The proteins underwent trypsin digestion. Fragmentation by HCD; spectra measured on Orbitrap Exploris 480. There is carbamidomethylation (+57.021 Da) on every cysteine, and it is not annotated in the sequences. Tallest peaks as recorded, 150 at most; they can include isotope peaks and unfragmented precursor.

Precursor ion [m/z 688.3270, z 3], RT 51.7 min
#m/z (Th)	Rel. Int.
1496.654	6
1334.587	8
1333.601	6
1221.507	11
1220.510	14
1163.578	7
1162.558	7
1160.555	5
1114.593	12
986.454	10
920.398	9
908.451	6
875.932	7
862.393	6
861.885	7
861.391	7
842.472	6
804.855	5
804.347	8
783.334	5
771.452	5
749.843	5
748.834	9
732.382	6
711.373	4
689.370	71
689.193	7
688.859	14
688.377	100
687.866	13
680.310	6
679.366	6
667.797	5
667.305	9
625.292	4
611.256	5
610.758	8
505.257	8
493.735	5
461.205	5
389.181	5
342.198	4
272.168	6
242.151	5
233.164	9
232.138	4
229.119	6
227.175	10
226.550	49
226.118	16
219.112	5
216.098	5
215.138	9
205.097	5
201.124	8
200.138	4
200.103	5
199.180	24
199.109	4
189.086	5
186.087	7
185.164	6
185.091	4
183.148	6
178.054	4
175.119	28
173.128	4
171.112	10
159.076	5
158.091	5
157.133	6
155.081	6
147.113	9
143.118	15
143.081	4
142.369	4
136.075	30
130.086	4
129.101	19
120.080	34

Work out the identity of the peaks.
Imm-Y (136.075) | y1-NH3+ (158.091) | y1+ (175.119) | a2+ (199.180) | b2+ (227.175) | b3+ (342.198) | int PQY (389.181) | y4+ (505.257) | y10++ (610.758) | y10++ M+1 (611.256) | y11++ (667.305) | y12++ (748.834) | y6+ (783.334) | y13-NH3++ (804.347) | y13-NH3++ M+1 (804.855) | y14++ (861.391) | y7+ (920.398) | y10+ (1220.510) | y10+ M+1 (1221.507) | y11+ (1333.601) | y12+ (1496.654)

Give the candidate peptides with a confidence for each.
ILDPQYIGQDHYDCAVR (99%)

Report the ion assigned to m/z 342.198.
m/z 342.198, ion b3+, the first 3 residues (ILD), charge 1+.

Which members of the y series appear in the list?
y1, y4, y6, y7, y10, y11, y12 and y14.